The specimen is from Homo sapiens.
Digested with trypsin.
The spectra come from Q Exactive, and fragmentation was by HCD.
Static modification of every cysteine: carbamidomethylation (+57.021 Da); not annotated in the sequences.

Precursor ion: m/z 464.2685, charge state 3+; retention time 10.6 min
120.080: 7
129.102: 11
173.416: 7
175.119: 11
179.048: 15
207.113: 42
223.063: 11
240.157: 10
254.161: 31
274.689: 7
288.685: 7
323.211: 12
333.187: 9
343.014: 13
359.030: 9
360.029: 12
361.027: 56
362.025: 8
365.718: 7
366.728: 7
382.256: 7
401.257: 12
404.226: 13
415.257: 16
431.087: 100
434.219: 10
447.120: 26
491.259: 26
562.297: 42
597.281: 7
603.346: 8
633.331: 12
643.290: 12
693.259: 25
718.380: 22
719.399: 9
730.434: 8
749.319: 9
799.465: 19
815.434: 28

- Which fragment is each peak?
  175.119 y1, 333.187 y3, 404.226 y4, 491.259 y5, 562.297 y6, 718.380 y8, 815.434 y9, 254.161 b2, 382.256 b3, 240.157 b4(2+), 288.685 b5(2+), 730.434 b7, 365.718 b7(2+), 415.257 b8(2+), 323.211 int. PKP

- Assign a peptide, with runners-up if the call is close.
  RPKPPPGVASASAR (0.99)

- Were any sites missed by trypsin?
  Zero missed sites.

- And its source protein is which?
  Zinc finger and BTB domain-containing protein 47 (ZBTB47, Q9UFB7), residues 403 to 416.

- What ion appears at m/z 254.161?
  m/z 254.161 = b2; the first 2 residues (RP), charge 1+.